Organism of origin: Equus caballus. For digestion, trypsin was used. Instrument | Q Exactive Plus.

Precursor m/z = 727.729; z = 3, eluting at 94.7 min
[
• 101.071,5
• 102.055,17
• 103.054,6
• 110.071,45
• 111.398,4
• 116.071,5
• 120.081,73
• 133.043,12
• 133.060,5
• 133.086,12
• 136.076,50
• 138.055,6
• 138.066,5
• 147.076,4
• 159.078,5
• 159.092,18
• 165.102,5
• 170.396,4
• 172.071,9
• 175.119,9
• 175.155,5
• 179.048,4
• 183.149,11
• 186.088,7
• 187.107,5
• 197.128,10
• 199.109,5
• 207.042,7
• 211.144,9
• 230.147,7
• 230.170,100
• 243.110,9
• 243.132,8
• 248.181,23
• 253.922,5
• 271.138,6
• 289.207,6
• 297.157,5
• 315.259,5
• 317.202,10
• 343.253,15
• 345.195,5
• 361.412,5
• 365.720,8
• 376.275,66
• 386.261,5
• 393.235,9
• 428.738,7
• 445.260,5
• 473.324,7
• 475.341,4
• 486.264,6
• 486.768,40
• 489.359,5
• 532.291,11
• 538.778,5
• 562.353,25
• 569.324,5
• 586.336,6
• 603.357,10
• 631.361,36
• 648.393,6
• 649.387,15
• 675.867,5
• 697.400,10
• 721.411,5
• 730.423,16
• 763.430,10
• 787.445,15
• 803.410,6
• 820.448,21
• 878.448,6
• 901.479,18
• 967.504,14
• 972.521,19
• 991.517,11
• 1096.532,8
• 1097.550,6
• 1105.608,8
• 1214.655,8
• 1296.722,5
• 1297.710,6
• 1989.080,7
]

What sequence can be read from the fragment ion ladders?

With a charge of 3+, the precursor at m/z 727.729 amounts to 2180.165 Da as a neutral molecule.

y series, read from the C-terminus, starting from water plus a proton (19.018):
y1 376.275: +357.257 = K(+229.16)
y2 562.353: +186.078 = W
y3 649.387: +87.034 = S
y4 763.430: +114.043 = N
y5 820.448: +57.018 = G
y6 967.504: +147.056 = F
From the last y ion to the whole peptide (MH+): 1213.67 = an unassigned stretch

Starting from a proton (1.007), the b series reads from the N-terminus:
b1 317.202: +316.195 = S with the terminal +229.16
b2 445.260: +128.058 = Q
b3 532.291: +87.031 = S
b4 631.361: +99.070 = V
b5 730.423: +99.062 = V
b6 787.445: +57.022 = G
b7 901.479: +114.034 = N
b8 972.521: +71.042 = A
b10 1214.655: +242.134 = a gap, perhaps E + L/I

These singly charged ions give only part of the sequence: [+229.1629]-SQSVVGNA{242.134}FGNSWK[+229.1629].

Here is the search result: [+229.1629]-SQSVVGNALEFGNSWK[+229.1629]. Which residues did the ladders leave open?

242.134: LE, 242.127 by calculation
Its calculated mass is 2180.163 Da, and the precursor gives 2180.165.

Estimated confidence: almost certain, 99%
Labelled peaks: imm(Q) (101.071), imm(E) (102.055), imm(F) (120.081), imm(W) (159.092), intact tag (230.170), int. GNA (243.110), int. VGN (271.138), a(1) (289.207), b(1) (317.202), y(1) (376.275), b(2) (445.260), b(3) (532.291), y(2) (562.353), b(4) (631.361), y(3) (649.387), b(5) (730.423), y(4) (763.430), b(6) (787.445), y(5) (820.448), b(7) (901.479), y(6) (967.504), b(8) (972.521), b(10) (1214.655)